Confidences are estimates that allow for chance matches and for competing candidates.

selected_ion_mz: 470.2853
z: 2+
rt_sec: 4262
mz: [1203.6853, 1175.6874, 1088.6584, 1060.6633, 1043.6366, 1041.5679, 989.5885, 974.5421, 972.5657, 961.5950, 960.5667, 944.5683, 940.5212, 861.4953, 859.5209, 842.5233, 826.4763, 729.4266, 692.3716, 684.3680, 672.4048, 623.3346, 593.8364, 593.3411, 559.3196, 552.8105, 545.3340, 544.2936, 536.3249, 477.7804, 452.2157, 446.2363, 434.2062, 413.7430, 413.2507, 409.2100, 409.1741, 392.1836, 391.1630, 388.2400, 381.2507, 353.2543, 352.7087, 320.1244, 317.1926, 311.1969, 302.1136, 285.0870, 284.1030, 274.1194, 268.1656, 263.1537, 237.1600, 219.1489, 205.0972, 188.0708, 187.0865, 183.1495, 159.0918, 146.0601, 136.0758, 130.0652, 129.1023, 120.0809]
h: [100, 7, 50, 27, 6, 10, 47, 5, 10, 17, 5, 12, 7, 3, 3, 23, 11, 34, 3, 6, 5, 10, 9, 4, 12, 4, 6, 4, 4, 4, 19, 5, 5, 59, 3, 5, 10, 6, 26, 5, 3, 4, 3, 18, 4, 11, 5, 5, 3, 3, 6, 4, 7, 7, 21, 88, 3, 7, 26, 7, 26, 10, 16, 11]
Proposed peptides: {"LPGLLEARA": "confident"}
PTMs: none
Chemical formula: C42H74N12O12
Monoisotopic mass: 938.5549 Da
Matched intensity: 17%
Bond coverage: 6 of 8
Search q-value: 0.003
Organism: Homo sapiens
Precursor neutral mass: 938.556 Da
What each peak is:
183.1495 → a(2)
268.1656 → b(3)
317.1926 → y(3)
353.2543 → a(4)
381.2507 → b(4)
413.7430 → y(8)++
446.2363 → y(4)
559.3196 → y(5)
672.4048 → y(6)
729.4266 → y(7)
826.4763 → y(8)
Likely interfering peptide: KTKRSIQFVDW (3+), giving y(1) 205.0972, y(2) 320.1244, b(7) 842.5233, b(8) 989.5885, b(9) 1088.6584, b(10) 1203.6853

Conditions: Species of origin: Homo sapiens. Experimental condition: material: primary tumor tissue (colon); clinical group: colorectal adenocarcinoma; extract: HLA class I peptides (W6/32 immunoprecipitation). There was no protease digestion in this experiment. Acquisition was done on Orbitrap Ascend.